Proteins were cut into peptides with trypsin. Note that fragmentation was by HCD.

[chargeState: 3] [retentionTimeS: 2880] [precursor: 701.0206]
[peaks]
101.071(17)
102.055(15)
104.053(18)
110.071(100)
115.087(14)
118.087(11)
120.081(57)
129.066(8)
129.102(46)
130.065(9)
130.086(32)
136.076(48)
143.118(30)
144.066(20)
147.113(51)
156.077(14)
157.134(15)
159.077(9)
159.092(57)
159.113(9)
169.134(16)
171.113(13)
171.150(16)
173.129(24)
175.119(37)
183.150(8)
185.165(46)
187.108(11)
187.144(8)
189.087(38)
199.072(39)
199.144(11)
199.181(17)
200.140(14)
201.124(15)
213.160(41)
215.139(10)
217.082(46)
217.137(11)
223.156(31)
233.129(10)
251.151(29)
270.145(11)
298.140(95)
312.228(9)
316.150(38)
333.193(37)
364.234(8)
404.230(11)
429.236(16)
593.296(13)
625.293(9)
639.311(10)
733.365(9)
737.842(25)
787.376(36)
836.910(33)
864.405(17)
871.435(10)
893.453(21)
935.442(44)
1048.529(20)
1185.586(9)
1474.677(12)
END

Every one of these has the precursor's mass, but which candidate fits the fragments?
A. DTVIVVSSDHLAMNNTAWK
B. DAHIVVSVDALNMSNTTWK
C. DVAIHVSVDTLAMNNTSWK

Pick A, DTVIVVSSDHLAMNNTAWK. In terms of matched b and y ions, the counts are 17 for A, 2 for B and 2 for C.

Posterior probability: 99%
Explained peaks: 147.113 y1, 333.193 y2, 404.230 y3, 733.365 y6, 864.405 y7, 935.442 y8, 1048.529 y9, 1185.586 y10, 593.296 y10++, 1474.677 y13, 737.842 y13++, 787.376 y14++, 836.910 y15++, 893.453 y16++, 217.082 b2, 316.150 b3, 429.236 b4, 129.102 y1-H2O, 130.086 y1-NH3, 199.072 b2-H2O, 298.140 b3-H2O, 189.087 a2, 159.113 internal VS-CO, 171.150 internal VV-CO, 173.129 internal TV-CO, 185.165 internal VI-CO, 187.108 internal VS, 199.144 internal VV, 201.124 internal TV, 213.160 internal VI, 223.156 internal HL-CO, 251.151 internal HL, 312.228 internal VIV, 104.053 imm(M), 110.071 imm(H), 159.092 imm(W)